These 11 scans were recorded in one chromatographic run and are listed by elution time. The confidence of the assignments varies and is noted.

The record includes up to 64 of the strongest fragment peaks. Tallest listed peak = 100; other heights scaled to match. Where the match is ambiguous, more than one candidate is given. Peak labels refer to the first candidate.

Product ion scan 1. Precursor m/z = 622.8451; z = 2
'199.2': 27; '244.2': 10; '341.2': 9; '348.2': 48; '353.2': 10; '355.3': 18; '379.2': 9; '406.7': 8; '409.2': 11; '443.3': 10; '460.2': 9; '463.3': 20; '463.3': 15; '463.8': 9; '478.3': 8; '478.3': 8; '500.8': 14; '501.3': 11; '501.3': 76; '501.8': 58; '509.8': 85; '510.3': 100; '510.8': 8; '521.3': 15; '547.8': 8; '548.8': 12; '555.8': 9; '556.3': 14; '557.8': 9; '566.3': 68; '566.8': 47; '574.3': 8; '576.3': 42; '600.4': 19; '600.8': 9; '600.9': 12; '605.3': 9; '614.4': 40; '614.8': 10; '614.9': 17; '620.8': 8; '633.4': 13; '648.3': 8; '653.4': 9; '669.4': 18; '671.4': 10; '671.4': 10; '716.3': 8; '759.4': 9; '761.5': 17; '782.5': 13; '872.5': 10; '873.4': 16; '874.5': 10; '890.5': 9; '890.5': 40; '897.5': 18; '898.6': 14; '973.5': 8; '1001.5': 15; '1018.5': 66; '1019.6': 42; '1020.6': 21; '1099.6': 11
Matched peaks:
y3 +SNK	348.2
y4 +D	463.3
y5 +I	576.3
y6 +K(cam)	761.5
y7 +E	890.5
y8 +Q	1018.5
y8²⁺	509.8
y9²⁺ +I	566.3
b3 +LIQ	355.3
b5 +EK(cam)	669.4
b6 +I	782.5
b7 +D	897.5
y2-NH3	244.2
y7-H2O	872.5
y7-NH3	873.4
y8-NH3	1001.5
a2	199.2
y7-NH3 13C	874.5
y8 13C	1019.6
Suggested sequence: LIQEK(cam)IDSNK
Conf.: moderate
Neutral mass: 1243.676 Da

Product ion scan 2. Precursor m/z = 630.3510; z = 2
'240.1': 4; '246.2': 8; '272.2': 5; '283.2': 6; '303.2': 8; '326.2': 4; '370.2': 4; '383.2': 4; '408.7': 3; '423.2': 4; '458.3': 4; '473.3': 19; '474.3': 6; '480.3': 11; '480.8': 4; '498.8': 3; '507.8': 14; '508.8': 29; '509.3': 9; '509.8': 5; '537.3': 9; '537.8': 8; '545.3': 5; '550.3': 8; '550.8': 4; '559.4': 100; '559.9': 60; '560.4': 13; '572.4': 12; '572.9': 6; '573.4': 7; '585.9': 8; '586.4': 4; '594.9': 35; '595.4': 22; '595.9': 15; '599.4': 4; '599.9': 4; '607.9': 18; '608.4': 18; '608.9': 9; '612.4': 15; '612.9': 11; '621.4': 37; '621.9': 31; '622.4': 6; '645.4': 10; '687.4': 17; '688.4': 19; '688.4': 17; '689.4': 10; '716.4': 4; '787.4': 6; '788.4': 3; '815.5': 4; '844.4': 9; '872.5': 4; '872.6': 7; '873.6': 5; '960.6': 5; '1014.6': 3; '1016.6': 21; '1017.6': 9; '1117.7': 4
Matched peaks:
y2 +VK	246.2
y3 +G	303.2
y5 +GL	473.3
y6 +V	572.4
y7 +D	687.4
y8 +K(cam)	872.6
y9²⁺ +S	480.3
y10 +G	1016.6
y10²⁺	508.8
y11 +T	1117.7
y11²⁺	559.4
y12²⁺ +A	594.9
b7	688.4
b8 +V	787.4
b9 +G	844.4
b11 +LG	1014.6
b11²⁺	507.8
y11-H2O²⁺	550.3
b4-H2O	283.2
b5-H2O	370.2
a6	545.3
precursor-H2O²⁺	621.4
y5 13C	474.3
b8 13C	788.4
y8 13C	873.6
y10 13C	1017.6
Suggested sequence: AATGSK(cam)DVGLGVK
Conf.: moderate
Neutral mass: 1258.687 Da

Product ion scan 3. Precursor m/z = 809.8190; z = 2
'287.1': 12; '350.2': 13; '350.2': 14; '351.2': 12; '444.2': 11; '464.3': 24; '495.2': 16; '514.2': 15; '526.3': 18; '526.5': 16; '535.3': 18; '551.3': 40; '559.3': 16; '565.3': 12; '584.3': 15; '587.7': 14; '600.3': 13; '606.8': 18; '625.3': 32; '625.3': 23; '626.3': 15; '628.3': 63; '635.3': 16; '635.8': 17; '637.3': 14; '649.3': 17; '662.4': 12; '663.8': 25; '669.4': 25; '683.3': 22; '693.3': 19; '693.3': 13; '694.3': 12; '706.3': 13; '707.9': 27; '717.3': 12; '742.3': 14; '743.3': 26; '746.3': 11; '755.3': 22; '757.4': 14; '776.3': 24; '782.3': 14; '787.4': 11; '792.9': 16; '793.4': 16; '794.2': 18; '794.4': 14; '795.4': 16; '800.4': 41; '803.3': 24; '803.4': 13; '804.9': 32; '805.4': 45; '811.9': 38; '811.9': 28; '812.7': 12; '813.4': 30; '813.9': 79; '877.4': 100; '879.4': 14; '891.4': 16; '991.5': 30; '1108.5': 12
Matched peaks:
y4	464.3
y5 +S	551.3
y8 +PND	877.4
y9 +N	991.5
y11²⁺ +YD	635.3
b3 +AYD	350.2
b5 +YD	628.3
b6 +N	742.3
y6-NH3	649.3
b4-H2O	495.2
a5	600.3
precursor-H2O²⁺	800.4
Suggested sequence: AYDYDNPNDSGMEK
Conf.: weak
Neutral mass: 1617.623 Da

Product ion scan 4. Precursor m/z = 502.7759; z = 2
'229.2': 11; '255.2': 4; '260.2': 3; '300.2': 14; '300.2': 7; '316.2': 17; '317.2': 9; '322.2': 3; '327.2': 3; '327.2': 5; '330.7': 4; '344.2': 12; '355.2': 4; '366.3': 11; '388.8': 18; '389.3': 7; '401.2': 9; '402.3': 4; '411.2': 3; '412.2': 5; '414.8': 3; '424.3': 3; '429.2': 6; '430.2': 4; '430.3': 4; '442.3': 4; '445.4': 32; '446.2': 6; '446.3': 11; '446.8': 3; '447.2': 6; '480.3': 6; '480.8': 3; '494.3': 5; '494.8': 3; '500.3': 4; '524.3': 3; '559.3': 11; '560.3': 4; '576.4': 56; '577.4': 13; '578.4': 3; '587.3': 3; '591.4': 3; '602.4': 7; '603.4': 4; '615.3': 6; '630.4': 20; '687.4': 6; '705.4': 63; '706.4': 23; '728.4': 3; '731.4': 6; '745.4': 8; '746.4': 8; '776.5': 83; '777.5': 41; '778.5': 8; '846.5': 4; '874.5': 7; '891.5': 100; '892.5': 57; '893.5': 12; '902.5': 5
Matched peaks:
y2 +LK	260.2
y3 +K(cam)	445.4
y4 +M	576.4
y5 +E	705.4
y6 +A	776.5
y6²⁺	388.8
y7 +D	891.5
b2 +LD	229.2
b3 +A	300.2
b4 +E	429.2
b6 +MK(cam)	745.4
y4-NH3	559.3
y5-H2O	687.4
y5-H2O²⁺	344.2
y7-NH3	874.5
b4-H2O	411.2
b6-NH3	728.4
a4	401.2
y4 13C	577.4
y5 13C	706.4
y6 13C	777.5
y7 13C	892.5
Suggested sequence: LDAEMK(cam)LK
Conf.: moderate
Neutral mass: 1003.537 Da

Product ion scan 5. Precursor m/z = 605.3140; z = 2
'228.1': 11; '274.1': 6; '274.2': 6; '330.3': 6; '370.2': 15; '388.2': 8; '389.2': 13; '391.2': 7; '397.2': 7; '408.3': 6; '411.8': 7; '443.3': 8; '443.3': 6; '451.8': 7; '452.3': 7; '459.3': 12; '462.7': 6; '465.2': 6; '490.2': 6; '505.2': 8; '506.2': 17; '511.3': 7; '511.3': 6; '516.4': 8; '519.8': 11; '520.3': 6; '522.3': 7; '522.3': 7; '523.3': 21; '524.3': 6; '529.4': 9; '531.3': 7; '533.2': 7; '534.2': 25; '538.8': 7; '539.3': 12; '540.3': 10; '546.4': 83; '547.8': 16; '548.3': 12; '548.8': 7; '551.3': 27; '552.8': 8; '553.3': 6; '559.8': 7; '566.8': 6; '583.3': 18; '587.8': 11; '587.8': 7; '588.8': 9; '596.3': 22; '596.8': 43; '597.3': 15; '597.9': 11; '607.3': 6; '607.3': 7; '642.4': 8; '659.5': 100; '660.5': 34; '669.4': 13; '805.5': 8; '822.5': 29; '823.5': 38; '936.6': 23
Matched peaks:
y3 +K(cam)VR	459.3
y4 +S	546.4
y5 +L	659.5
y5²⁺	330.3
y6 +Y	822.5
y6²⁺	411.8
y7 +N	936.6
y9²⁺ +GT	547.8
b4	388.2
b5 +Y	551.3
y4-NH3	529.4
y5-NH3	642.4
y6-NH3	805.5
b4-H2O	370.2
b5-H2O	533.2
b5-NH3	534.2
a5	523.3
precursor-H2O²⁺	596.3
y5 13C	660.5
Suggested sequence: DGTNYLSK(cam)VR
Conf.: moderate
Neutral mass: 1208.613 Da

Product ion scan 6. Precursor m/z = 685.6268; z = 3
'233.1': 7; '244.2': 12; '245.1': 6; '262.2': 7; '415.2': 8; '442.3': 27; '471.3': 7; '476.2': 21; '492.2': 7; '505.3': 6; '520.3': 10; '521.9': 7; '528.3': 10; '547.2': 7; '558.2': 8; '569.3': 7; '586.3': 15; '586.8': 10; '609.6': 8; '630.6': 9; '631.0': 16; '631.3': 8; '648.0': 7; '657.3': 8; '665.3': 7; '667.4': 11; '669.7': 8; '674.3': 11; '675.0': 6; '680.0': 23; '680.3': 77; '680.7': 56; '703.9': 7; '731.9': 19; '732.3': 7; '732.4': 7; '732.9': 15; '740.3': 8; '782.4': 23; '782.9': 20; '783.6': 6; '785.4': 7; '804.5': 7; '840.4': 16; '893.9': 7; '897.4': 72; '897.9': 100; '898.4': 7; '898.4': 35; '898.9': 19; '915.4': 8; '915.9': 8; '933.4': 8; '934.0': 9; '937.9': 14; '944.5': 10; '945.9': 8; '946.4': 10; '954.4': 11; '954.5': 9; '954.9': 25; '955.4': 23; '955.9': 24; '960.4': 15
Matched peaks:
y2 +PK	244.2
y4 +PT	442.3
y7 +SFQ	804.5
y8²⁺ +H	471.3
y9²⁺ +N	528.3
y11²⁺ +YD	667.4
y12²⁺ +E	731.9
y13²⁺ +T	782.4
y15²⁺ +DD	897.4
y16²⁺ +N	954.4
b2 +FN	262.2
b4 +DD	492.2
b11²⁺	669.7
precursor-H2O³⁺	680.0
Suggested sequence: FNDDTEYDNHSFQPTPK
Conf.: very strong
Precursor mass error: -3.3 ppm
Explained intensity: 24%
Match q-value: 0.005
Neutral mass: 2053.859 Da

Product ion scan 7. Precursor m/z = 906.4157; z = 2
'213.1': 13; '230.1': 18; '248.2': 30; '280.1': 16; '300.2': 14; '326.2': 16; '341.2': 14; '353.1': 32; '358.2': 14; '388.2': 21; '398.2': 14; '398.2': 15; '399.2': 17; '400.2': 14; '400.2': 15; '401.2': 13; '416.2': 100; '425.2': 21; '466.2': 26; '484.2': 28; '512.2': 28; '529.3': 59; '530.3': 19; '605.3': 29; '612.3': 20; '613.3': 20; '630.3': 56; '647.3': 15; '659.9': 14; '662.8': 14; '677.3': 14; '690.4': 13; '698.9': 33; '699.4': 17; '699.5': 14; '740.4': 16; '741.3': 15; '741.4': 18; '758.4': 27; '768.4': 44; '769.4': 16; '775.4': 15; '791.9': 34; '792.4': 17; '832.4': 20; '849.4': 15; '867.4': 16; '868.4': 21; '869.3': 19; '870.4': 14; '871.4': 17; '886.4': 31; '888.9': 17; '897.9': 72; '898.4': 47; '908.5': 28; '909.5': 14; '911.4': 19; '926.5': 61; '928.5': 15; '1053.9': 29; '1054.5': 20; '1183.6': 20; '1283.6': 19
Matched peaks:
y2 +TK	248.2
y5 +DEI	605.3
y6 +Y	768.4
y8 +GT	926.5
y9 +Q	1054.5
y11 +TQ	1283.6
y12²⁺ +I	698.9
y14²⁺ +GE	791.9
b2 +DN	230.1
b4 +GE	416.2
b5 +I	529.3
b6 +T	630.3
b7 +Q	758.4
b8 +Q	886.4
y8-H2O	908.5
b2-NH3	213.1
b4-H2O	398.2
b4-NH3	399.2
b5-NH3	512.2
b6-H2O	612.3
b7-H2O	740.4
b7-NH3	741.4
b8-H2O	868.4
a4	388.2
b5 13C	530.3
y6 13C	769.4
Suggested sequence: DNGEITQQGTYDEITK
Conf.: very strong
Precursor mass error: -2.9 ppm
Explained intensity: 52%
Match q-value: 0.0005
Neutral mass: 1810.817 Da

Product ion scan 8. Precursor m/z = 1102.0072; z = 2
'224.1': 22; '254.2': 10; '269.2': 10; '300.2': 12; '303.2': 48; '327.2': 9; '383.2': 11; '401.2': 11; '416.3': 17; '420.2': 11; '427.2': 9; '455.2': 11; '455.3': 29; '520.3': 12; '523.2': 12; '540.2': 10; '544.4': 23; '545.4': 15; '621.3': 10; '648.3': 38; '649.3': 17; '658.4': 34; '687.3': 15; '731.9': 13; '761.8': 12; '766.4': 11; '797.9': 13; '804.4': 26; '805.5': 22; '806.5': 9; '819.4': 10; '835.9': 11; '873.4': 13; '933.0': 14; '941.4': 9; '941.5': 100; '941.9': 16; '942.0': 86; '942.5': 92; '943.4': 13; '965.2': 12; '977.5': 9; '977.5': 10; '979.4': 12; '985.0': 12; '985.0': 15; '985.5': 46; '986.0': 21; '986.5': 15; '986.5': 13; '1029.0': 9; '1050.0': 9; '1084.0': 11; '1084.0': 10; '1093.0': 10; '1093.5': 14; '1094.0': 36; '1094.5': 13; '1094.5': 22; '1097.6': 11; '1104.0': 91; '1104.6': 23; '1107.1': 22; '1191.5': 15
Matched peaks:
y2 +QR	303.2
y3 +L	416.3
y4 +Q	544.4
y5 +N	658.4
y6 +F	805.5
y8 +YE	1097.6
y14²⁺	835.9
y17²⁺ +PGG	941.5
y18²⁺ +S	985.0
b7	648.3
b9 +GV	804.4
b4-H2O	401.2
b8-H2O	687.3
b10-H2O	873.4
precursor-H2O²⁺	1093.0
b7 13C	649.3
y6 13C	806.5
Suggested sequence: FSSPGGDGVSSQYEFNQLQR
Conf.: very strong
Precursor mass error: +0.9 ppm
Explained intensity: 32%
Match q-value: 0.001
Neutral mass: 2202.000 Da

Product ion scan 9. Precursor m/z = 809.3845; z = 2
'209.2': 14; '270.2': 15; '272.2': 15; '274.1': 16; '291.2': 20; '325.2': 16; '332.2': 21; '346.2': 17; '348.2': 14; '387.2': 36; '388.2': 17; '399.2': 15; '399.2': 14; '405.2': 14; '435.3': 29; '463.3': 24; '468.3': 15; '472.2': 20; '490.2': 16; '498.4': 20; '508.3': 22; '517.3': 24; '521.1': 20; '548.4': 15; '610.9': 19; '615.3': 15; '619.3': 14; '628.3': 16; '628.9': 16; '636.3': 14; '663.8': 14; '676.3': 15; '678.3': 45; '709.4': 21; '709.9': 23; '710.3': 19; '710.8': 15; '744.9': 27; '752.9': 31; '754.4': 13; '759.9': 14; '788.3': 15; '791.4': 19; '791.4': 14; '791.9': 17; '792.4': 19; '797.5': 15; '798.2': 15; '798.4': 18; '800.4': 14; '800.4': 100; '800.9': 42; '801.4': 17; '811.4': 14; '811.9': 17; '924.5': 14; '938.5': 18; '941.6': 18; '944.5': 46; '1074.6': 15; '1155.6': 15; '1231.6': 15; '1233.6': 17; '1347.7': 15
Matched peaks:
y7	797.5
y7²⁺	399.2
y8 +F	944.5
y11 +GTE	1231.6
y13²⁺ +AD	709.4
y14²⁺ +S	752.9
b3 +LSA	272.2
b4 +D	387.2
a6	517.3
precursor-H2O²⁺	800.4
Suggested sequence: LSADGTEFDSTTFVK
Conf.: weak
Neutral mass: 1616.754 Da

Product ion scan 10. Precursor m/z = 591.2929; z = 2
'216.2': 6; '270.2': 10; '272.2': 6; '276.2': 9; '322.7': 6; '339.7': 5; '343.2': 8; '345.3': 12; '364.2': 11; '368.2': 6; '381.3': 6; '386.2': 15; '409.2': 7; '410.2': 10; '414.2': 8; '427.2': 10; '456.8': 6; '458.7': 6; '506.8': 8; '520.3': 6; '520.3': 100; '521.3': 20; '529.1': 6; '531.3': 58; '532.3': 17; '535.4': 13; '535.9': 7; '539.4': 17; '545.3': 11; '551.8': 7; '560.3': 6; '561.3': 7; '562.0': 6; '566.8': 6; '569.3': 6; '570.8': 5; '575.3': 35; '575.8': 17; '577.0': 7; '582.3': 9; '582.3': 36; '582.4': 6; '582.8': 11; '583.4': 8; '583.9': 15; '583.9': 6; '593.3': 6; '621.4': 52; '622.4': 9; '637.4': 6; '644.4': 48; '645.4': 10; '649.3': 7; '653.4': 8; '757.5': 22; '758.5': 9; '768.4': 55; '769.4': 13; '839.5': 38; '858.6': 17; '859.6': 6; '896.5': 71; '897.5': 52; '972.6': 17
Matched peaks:
y2 +EK	276.2
y4 +PF	520.3
y5 +T	621.4
y6 +F	768.4
y7 +A	839.5
y8 +G	896.5
b4	343.2
b5 +A	414.2
b6 +F	561.3
b7-H2O	644.4
a5	386.2
precursor-H2O²⁺	582.3
y4 13C	521.3
y5 13C	622.4
b7-H2O 13C	645.4
y6 13C	769.4
y8 13C	897.5
Suggested sequence: N(deam)GLGAFTPFEK
Conf.: strong
Precursor mass error: -4.4 ppm
Explained intensity: 53%
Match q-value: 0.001
Neutral mass: 1180.571 Da

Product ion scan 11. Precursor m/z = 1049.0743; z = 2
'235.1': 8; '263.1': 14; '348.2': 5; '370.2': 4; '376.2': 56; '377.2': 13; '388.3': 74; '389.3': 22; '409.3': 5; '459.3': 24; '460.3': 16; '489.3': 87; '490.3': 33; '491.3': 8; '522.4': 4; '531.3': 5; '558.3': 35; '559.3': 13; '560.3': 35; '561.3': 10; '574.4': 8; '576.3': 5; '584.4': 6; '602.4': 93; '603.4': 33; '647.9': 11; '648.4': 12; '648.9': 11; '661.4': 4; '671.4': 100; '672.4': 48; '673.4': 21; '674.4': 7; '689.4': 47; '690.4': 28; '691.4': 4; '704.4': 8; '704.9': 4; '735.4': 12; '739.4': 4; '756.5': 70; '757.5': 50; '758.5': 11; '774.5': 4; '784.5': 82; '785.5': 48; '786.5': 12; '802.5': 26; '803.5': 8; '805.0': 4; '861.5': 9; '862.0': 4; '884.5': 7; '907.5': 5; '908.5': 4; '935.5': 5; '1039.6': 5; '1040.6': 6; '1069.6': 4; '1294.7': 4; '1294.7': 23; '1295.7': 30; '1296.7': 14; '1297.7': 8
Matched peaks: no ion series assigned
Suggested sequence: no confident match
Neutral mass: 2096.134 Da

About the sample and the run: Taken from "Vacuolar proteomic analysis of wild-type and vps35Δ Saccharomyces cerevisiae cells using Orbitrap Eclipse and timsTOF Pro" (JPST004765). Sample organism: Saccharomyces cerevisiae. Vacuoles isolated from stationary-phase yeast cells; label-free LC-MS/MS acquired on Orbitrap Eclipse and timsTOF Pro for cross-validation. Recorded for this sample: strain: BY4741; material: isolated vacuoles; genotype: vps35 deletion; time: stationary phase. Proteins were cut into peptides with trypsin. Fragment tolerance: 0.5 m/z.